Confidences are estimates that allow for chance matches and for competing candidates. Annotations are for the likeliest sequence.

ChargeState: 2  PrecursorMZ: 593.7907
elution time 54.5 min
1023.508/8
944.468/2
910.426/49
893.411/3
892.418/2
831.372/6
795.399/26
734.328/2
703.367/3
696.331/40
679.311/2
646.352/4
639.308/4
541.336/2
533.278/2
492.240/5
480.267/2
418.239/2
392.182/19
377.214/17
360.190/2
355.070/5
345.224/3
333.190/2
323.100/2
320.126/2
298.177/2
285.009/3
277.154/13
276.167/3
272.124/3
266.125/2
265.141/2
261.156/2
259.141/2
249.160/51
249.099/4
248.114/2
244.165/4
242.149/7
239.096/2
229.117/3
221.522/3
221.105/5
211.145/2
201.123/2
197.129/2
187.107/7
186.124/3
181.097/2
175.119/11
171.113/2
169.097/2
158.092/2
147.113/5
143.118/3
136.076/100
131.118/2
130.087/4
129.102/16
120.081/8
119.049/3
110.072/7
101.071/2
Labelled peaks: 175.12 y1 +R; 276.17 y2 +T; 377.21 y3 +T; 492.24 y4 +D; 639.31 y5 +F; 696.33 y6 +G; 795.40 y7 +V; 910.43 y8 +D; 1023.51 y9 +L; 277.15 b2 +YL; 392.18 b3 +D; 158.09 y1-NH3; 360.19 y3-NH3; 892.42 y8-H2O; 259.14 b2-H2O; 893.41 b8-H2O; 249.16 a2; 201.12 internal LD-CO; 229.12 internal LD; 272.12 internal DVG; 320.13 internal GFD; 120.08 F immonium; 136.08 Y immonium
Suggested sequence: YLDVGFDTTR
Estimated confidence: 99%
Could also be: n/a
Theoretical neutral mass: 1185.5666 Da | Precursor mass error: +0.2 ppm | Species: Homo sapiens | Neutral mass: 1185.567 Da

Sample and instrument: Taxonomy: Homo sapiens. Sample conditions: material: liver tissue; method: LC-MS/MS, Q Exactive HF. Tandem mass spectra were obtained by HCD.